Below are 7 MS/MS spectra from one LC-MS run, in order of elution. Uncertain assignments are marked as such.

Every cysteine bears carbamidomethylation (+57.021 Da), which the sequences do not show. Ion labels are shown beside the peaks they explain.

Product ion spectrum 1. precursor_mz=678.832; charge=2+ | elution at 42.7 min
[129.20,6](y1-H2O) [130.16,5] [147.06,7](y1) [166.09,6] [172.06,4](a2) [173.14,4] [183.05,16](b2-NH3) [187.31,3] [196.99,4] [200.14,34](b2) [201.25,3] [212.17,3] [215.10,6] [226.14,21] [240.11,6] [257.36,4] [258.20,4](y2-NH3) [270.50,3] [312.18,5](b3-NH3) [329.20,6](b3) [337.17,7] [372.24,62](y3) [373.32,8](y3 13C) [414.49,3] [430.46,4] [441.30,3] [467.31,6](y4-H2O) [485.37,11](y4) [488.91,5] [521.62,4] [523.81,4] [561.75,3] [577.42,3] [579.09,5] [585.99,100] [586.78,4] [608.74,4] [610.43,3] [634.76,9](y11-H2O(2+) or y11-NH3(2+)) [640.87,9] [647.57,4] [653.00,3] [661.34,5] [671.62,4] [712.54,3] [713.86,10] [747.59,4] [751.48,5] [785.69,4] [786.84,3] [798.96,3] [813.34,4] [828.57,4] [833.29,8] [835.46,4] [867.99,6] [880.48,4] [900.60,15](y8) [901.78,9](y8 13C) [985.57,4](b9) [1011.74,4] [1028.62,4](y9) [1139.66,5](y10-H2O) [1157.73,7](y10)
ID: AQEQN[Deamidated]GGWLPQK
Certainty: 98%
Competing matches: none
Theoretical neutral mass: 1355.6470 Da
From protein: NADH-quinone oxidoreductase subunit NuoE (nuoE, A0AAX3WI28)

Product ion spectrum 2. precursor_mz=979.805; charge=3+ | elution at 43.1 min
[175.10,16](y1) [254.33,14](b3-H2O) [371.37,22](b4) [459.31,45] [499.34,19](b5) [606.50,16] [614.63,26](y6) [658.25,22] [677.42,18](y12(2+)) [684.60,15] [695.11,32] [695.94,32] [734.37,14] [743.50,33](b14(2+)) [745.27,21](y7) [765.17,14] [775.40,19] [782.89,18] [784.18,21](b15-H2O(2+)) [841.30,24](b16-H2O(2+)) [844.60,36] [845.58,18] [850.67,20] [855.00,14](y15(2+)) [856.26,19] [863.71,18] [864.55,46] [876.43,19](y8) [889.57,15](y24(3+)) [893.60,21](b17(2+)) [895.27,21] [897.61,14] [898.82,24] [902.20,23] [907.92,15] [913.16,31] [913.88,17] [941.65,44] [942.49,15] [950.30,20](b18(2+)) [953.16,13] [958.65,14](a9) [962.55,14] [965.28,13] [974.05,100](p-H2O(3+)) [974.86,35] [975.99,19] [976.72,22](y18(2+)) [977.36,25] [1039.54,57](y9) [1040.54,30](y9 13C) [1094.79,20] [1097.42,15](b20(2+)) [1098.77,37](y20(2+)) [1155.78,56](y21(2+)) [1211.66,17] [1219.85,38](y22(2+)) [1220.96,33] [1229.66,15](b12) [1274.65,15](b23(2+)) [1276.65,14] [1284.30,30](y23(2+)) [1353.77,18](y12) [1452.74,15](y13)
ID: ISAVQKDEN[Deamidated]GADKQVNSIYMMSHSGAR
Certainty: 95%
Competing matches: none
Theoretical neutral mass: 2936.3757 Da
From protein: DNA-directed RNA polymerase subunit beta' (rpoC, A9W8N9)

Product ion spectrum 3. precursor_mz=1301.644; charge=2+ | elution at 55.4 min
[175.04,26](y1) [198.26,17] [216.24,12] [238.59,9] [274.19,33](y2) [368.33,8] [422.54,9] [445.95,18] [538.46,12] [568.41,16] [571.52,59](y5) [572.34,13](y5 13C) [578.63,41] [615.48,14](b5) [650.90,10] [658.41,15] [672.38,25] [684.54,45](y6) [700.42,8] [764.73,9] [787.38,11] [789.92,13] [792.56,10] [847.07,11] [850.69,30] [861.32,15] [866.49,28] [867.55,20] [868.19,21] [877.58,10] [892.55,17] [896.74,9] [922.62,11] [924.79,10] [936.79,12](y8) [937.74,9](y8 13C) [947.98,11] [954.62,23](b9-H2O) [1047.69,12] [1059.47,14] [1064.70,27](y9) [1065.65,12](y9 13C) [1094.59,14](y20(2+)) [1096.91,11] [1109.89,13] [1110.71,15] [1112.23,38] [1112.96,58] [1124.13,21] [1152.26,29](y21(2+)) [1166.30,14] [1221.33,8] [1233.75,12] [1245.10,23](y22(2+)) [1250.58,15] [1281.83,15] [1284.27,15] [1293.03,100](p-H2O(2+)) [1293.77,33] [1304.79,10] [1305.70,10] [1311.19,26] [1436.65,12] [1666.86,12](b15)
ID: IWN[Deamidated]SLSVNGHSDQVQHDLPAEVR
Certainty: 45%
Competing matches: IWNSLSVN[Deamidated]GHSDQVQHDLPAEVR (15%); IWNSLSVNGHSDQVQHDLPAEVR at M+1 (5%)
Either deamidation, or the instrument picked a heavier isotope.

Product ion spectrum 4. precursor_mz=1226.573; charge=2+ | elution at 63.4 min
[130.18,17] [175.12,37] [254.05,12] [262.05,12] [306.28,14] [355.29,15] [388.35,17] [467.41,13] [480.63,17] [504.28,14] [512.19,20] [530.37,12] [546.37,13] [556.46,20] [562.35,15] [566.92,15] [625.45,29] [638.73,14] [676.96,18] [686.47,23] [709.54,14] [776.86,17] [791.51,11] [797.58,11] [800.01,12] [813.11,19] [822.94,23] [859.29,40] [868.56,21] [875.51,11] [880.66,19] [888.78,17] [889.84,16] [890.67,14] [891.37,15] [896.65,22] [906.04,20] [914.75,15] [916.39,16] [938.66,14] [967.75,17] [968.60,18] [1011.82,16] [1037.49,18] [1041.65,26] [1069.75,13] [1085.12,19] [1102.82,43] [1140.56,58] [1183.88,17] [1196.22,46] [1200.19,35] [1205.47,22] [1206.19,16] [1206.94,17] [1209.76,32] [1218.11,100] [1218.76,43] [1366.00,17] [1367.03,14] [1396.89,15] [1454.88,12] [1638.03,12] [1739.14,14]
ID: none found

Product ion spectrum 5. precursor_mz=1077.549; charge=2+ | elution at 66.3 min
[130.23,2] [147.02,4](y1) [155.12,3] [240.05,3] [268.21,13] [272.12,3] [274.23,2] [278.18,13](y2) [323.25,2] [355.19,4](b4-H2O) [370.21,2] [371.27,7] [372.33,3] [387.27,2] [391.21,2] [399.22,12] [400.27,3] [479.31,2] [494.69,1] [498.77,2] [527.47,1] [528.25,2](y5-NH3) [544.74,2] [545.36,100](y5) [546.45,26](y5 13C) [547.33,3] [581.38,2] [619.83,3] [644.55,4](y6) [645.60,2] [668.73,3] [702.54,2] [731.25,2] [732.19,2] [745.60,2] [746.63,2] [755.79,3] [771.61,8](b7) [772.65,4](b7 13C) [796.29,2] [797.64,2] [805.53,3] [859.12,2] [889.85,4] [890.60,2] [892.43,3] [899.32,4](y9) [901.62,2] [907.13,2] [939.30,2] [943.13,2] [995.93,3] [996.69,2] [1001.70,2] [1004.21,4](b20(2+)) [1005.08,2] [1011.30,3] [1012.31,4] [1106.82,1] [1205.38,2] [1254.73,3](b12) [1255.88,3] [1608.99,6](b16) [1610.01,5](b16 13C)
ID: TTAVNQRPPGTMPSAVPGLMQ at M+1
Certainty: 90%
Competing matches: none
Theoretical neutral mass: 2152.0769 Da
From protein: Probable peptidoglycan glycosyltransferase FtsW (ftsW, A0A1S1P447)

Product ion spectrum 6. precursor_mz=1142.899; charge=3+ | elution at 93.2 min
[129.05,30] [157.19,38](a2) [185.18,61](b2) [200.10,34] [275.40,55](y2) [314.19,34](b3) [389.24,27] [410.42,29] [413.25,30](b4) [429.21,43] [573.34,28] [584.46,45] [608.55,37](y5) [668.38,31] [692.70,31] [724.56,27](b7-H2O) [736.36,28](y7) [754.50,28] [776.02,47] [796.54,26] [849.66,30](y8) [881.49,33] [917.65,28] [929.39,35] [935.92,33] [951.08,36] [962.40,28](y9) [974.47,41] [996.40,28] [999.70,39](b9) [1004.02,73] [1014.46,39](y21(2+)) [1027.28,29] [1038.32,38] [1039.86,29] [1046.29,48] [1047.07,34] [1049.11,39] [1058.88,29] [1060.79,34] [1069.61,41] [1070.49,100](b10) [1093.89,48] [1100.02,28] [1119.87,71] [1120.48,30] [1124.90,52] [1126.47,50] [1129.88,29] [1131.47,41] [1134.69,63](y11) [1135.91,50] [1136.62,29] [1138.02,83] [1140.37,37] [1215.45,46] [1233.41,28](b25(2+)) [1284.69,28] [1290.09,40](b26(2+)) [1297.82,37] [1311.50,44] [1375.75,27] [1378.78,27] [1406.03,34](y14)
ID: ALEVAEEKEAMAQFGSADSGASLGDILGAAFN[Deamidated]KK
Certainty: 75%
Competing matches: none

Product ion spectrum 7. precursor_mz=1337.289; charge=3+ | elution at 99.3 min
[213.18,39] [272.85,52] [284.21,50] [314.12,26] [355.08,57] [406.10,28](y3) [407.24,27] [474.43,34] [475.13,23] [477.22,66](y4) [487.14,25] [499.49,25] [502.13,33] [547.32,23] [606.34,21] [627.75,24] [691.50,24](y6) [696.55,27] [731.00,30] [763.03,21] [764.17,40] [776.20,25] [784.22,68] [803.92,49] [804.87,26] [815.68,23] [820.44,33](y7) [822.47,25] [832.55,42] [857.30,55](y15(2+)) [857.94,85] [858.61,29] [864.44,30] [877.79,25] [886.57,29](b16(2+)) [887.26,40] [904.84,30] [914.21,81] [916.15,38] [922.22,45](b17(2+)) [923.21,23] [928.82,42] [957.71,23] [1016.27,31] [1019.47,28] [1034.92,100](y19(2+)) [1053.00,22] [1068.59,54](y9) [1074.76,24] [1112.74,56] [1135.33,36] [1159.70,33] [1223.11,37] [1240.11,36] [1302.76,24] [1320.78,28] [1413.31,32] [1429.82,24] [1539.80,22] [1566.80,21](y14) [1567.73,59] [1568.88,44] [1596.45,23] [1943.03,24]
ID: AESYLQDRFGAGLDTFAVPDAAFPENTGTFEDVACRA at M+1
Certainty: 65%
Competing matches: AESYLQDRFGAGLDTFAVPDAAFPEN[Deamidated]TGTFEDVACRA (25%)
Either deamidation, or the instrument picked a heavier isotope.
From protein: Formylmethanofuran dehydrogenase subunit A (Mext_1826, A0ABF7PFH0)

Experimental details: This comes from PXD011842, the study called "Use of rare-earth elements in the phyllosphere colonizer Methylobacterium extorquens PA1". The sample originates from Methylorubrum extorquens PA1. Conditions of this sample: strain: PA1; material: bacterial cells. Digestion protease: trypsin. Fragmentation: HCD; instrument: Orbitrap Fusion. The fragment scans are low resolution (about ±0.5 m/z).